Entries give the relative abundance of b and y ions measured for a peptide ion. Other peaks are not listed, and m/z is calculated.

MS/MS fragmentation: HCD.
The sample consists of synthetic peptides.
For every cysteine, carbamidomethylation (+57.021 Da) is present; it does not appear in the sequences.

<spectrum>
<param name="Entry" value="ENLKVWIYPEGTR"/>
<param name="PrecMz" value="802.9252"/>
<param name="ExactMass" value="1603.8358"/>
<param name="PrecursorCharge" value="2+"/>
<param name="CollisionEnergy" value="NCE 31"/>
<mz>175.119 244.093 333.188 357.177 462.231 485.272 559.283 584.340 624.840 681.382 722.347 738.404 770.420 835.431 883.504 1021.510 1046.567 1120.579 1248.674 1361.758</mz>
<y>3.4 30.5 10.4 12.3 0.9 5.3 20.8 21.7 6.0 2.4 31.4 3.7 4.3 33.1 2.8 100.0 1.8 62.6 12.0 2.0</y>
<ion>"y1" "b2" "y3" "b3" "y4" "b4" "y5" "b5" "y10^2+" "y11^2+" "y6" "y12^2+" "b6" "y7" "b7" "y8" "b8" "y9" "y10" "y11"</ion>
</spectrum>

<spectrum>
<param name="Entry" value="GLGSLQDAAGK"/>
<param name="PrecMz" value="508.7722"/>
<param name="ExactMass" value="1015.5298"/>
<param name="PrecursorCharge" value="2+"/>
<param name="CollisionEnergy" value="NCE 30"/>
<mz>147.113 171.113 204.134 228.134 275.171 315.166 346.208 351.693 395.209 423.719 461.235 480.261 589.294 671.336 702.378 789.410 846.432</mz>
<y>3.5 33.2 12.9 8.6 11.0 4.5 13.1 7.7 1.0 0.9 19.3 0.7 28.1 0.5 24.3 18.2 100.0</y>
<ion>"y1" "b2" "y2" "b3" "y3" "b4" "y4" "y7^2+" "y8^2+" "y9^2+" "y5" "y10^2+" "y6" "b7" "y7" "y8" "y9"</ion>
</spectrum>

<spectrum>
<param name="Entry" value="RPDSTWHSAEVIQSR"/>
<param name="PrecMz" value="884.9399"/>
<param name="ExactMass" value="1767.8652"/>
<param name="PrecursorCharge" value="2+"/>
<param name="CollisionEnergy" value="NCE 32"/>
<mz>175.119 254.161 369.188 584.263 602.362 633.797 1167.518 1400.692 1515.719 1612.771</mz>
<y>34.4 44.3 100.0 30.2 17.1 30.8 17.0 76.8 20.4 15.5</y>
<ion>"y1" "b2" "b3" "b10^2+" "y5" "b11^2+" "b10" "y12" "y13" "y14"</ion>
</spectrum>

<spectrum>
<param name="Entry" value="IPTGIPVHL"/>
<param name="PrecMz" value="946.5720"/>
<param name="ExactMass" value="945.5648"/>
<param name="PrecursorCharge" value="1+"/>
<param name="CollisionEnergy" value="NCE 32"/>
<mz>211.144 269.161 368.229 369.213 465.282 482.297 579.350 635.388 678.419 815.477 833.488</mz>
<y>3.9 97.8 5.6 46.7 100.0 20.3 3.9 6.0 5.5 11.4 20.4</y>
<ion>"b2" "y2" "y3" "b4" "y4" "b5" "b6" "y6" "b7" "b8" "y8"</ion>
</spectrum>

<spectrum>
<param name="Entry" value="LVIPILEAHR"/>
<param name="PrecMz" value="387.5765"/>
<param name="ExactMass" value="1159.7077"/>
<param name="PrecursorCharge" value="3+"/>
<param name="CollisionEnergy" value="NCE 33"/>
<mz>175.119 192.111 213.160 256.632 312.178 313.174 326.244 369.716 383.215 418.243 423.297 474.785 512.258 536.381 625.342 738.426 835.478</mz>
<y>22.3 1.2 36.7 0.4 7.1 3.9 2.1 3.3 25.2 31.0 2.7 1.4 37.4 0.5 100.0 35.3 21.8</y>
<ion>"y1" "y3^2+" "b2" "y4^2+" "y2" "y5^2+" "b3" "y6^2+" "y3" "y7^2+" "b4" "y8^2+" "y4" "b5" "y5" "y6" "y7"</ion>
</spectrum>